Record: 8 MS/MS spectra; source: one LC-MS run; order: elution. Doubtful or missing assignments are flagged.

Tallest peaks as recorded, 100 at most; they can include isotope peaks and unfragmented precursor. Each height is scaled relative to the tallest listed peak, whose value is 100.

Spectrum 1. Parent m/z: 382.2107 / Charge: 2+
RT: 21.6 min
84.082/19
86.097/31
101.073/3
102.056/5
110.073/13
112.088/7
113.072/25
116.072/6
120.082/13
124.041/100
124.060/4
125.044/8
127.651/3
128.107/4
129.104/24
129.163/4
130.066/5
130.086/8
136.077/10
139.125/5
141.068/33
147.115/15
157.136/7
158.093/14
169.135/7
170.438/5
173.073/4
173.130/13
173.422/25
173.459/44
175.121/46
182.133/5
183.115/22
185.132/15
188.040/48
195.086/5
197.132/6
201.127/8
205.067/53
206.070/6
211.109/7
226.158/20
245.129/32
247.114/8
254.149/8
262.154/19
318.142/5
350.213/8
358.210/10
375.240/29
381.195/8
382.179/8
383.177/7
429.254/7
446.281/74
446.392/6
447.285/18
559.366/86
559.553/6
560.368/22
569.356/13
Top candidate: GM(ox)LALSR
How sure: 0.99
Annotated peaks: [(175.121, "y1"), (262.154, "y2"), (375.240, "y3"), (446.281, "y4"), (559.366, "y5"), (205.067, "b2"), (158.093, "y1-NH3"), (245.129, "y2-NH3"), (358.210, "y3-NH3"), (429.254, "y4-NH3"), (141.068, "b2-CH4SO"), (350.213, "precursor-CH4SO²⁺"), (86.097, "Imm-L/I"), (112.088, "Imm-R-NH3"), (206.070, "b2 isotope"), (447.285, "y4 isotope"), (560.368, "y5 isotope")]

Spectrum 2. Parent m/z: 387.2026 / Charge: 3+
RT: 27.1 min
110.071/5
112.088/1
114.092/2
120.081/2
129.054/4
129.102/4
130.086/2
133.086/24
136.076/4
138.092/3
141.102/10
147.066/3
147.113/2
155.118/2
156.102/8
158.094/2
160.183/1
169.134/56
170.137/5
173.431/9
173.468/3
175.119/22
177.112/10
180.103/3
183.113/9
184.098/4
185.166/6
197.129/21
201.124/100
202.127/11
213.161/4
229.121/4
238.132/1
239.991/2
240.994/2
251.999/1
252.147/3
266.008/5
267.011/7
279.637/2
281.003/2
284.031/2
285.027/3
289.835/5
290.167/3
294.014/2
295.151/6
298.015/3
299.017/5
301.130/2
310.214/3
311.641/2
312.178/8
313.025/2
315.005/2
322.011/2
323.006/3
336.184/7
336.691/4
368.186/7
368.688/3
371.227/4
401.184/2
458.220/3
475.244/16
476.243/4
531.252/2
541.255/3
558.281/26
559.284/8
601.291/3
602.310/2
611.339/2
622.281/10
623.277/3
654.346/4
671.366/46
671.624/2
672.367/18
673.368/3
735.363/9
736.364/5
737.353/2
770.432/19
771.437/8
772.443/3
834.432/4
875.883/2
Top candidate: DLPVLM(ox)YHR
How sure: 0.98
Annotated peaks: [(175.119, "y1"), (312.178, "y2"), (475.244, "y3"), (622.281, "y4"), (311.641, "y4²⁺"), (735.363, "y5"), (368.186, "y5²⁺"), (834.432, "y6"), (229.121, "b2"), (158.094, "y1-NH3"), (295.151, "y2-NH3"), (458.220, "y3-NH3"), (558.281, "y4-CH4SO"), (671.366, "y5-CH4SO"), (336.184, "y5-CH4SO²⁺"), (770.432, "y6-CH4SO"), (201.124, "a2"), (310.214, "internal LPV"), (110.071, "Imm-H"), (112.088, "Imm-R-NH3"), (136.076, "Imm-Y"), (202.127, "a2 isotope"), (368.688, "y5²⁺ isotope"), (476.243, "y3 isotope"), (559.284, "y4-CH4SO isotope"), (672.367, "y5-CH4SO isotope"), (673.368, "y5-CH4SO 2nd isotope"), (736.364, "y5 isotope"), (771.437, "y6-CH4SO isotope"), (772.443, "y6-CH4SO 2nd isotope")]

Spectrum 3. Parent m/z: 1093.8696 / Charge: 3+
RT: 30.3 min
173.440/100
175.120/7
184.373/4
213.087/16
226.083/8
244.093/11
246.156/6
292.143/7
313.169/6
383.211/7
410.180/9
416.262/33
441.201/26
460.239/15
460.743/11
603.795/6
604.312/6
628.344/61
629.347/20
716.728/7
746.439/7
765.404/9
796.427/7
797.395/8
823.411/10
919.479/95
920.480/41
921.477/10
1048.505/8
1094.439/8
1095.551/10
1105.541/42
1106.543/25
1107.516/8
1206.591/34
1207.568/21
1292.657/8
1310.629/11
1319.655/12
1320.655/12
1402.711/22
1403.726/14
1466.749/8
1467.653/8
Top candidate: ENPDLDLNKDGVIQYVM(ox)LTGEPGHPDAVAR
How sure: 0.90
Annotated peaks: [(175.120, "y1"), (246.156, "y2"), (416.262, "y4"), (628.344, "y6"), (765.404, "y7"), (383.211, "y7²⁺"), (919.479, "y9"), (460.239, "y9²⁺"), (1048.505, "y10"), (1105.541, "y11"), (1206.591, "y12"), (603.795, "y12²⁺"), (1319.655, "y13"), (244.093, "b2"), (1310.629, "b12"), (1402.711, "y14-CH4SO"), (226.083, "b2-H2O"), (213.087, "internal PD"), (292.143, "internal PGH"), (441.201, "internal PDLD"), (460.743, "y9²⁺ isotope"), (629.347, "y6 isotope"), (920.480, "y9 isotope"), (921.477, "y9 2nd isotope"), (1106.543, "y11 isotope"), (1320.655, "y13 isotope"), (1403.726, "y14-CH4SO isotope")]

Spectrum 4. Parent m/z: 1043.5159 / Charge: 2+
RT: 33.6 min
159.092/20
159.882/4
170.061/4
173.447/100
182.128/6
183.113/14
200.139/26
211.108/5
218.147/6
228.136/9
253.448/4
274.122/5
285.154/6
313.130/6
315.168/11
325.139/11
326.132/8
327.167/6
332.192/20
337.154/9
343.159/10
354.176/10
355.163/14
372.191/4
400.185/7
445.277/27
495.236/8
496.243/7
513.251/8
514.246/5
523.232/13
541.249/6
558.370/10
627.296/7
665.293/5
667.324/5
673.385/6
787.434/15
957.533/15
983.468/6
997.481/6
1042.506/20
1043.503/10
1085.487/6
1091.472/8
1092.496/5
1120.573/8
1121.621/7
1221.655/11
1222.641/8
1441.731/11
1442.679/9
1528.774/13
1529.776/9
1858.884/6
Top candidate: QVGSWSGYTYGINDIINAK
How sure: 0.99
Annotated peaks: [(218.147, "y2"), (332.192, "y3"), (445.277, "y4"), (558.370, "y5"), (673.385, "y6"), (787.434, "y7"), (957.533, "y9"), (1221.655, "y11"), (1441.731, "y13"), (1528.774, "y14"), (1858.884, "y17"), (228.136, "b2"), (285.154, "b3"), (372.191, "b4"), (315.168, "y3-NH3"), (211.108, "b2-NH3"), (354.176, "b4-H2O"), (355.163, "b4-NH3"), (541.249, "b5-NH3"), (627.296, "b6-H2O"), (200.139, "a2"), (343.159, "internal IND"), (400.185, "internal GIND"), (159.092, "Imm-W"), (1529.776, "y14 isotope")]

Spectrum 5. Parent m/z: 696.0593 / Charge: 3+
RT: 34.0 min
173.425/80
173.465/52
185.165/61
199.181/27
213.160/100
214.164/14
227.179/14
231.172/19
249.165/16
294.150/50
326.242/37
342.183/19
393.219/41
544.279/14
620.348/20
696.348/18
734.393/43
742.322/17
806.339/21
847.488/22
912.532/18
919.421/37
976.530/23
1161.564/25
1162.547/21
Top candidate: VLLITGGSLGAQEINNIVM(ox)K
How sure: 0.90
Annotated peaks: [(294.150, "y2"), (393.219, "y3"), (620.348, "y5"), (734.393, "y6"), (847.488, "y7"), (976.530, "y8"), (213.160, "b2"), (326.242, "b3"), (544.279, "y9-NH3²⁺"), (185.165, "a2"), (199.181, "internal LL-CO"), (227.179, "internal LL"), (214.164, "b2 isotope")]

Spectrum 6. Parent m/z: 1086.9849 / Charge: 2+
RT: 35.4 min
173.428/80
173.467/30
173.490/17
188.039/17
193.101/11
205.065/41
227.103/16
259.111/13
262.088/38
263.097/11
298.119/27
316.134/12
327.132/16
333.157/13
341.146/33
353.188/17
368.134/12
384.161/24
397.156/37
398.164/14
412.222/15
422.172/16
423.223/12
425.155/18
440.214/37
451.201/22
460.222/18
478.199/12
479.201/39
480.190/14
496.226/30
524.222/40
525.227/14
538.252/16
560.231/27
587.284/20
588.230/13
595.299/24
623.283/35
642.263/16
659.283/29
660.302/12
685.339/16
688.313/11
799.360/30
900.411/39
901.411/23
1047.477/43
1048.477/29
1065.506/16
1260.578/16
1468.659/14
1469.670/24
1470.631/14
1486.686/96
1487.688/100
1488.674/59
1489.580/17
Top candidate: GM(ox)GYYVPENVFTNFDFEK
How sure: 0.99
Annotated peaks: [(423.223, "y3"), (538.252, "y4"), (799.360, "y6"), (900.411, "y7"), (1047.477, "y8"), (1260.578, "y10"), (1486.686, "y12"), (205.065, "b2"), (262.088, "b3"), (425.155, "b4"), (1468.659, "y12-H2O"), (1469.670, "y12-NH3"), (623.283, "b6-CH4SO"), (1470.631, "b13-H2O"), (397.156, "a4"), (341.146, "internal PEN"), (440.214, "internal VPEN"), (587.284, "internal PENVF"), (901.411, "y7 isotope"), (1048.477, "y8 isotope"), (1487.688, "y12 isotope")]

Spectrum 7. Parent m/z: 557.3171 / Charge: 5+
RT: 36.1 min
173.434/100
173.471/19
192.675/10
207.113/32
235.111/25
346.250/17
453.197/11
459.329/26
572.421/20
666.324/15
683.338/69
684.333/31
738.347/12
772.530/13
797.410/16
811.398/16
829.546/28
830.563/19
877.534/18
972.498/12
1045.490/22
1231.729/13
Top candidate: NDKPDLIYASSPHLFAALGSLILAKK
How sure: 0.60
Lower-ranked matches: other [0.40]
Annotated peaks: [(346.250, "y3"), (459.329, "y4"), (572.421, "y5"), (772.530, "y7"), (829.546, "y8"), (683.338, "b6"), (666.324, "b6-NH3")]

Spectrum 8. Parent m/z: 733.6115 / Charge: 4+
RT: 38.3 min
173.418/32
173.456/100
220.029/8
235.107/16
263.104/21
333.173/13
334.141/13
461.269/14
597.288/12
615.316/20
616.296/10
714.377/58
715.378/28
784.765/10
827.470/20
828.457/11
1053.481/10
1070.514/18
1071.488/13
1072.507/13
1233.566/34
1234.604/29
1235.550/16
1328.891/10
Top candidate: KQAEASVLFDFADYIYSNNFFKADK
How sure: 0.90
Annotated peaks: [(333.173, "y3"), (461.269, "y4"), (1070.514, "y9"), (1233.566, "y10"), (615.316, "b6"), (714.377, "b7"), (827.470, "b8"), (1053.481, "y9-NH3"), (597.288, "b6-H2O"), (1072.507, "b10-NH3"), (715.378, "b7 isotope")]

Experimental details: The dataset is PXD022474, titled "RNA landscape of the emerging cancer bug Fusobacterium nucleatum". This one is from Fusobacterium nucleatum subsp. nucleatum ATCC 23726. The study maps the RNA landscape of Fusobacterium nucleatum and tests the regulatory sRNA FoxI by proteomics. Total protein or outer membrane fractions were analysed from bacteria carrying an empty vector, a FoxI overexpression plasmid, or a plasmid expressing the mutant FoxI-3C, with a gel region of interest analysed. Sample details: strain: ATCC 23726. The peptides result from digestion with trypsin. Precursors were fragmented using HCD; instrument: Orbitrap Fusion.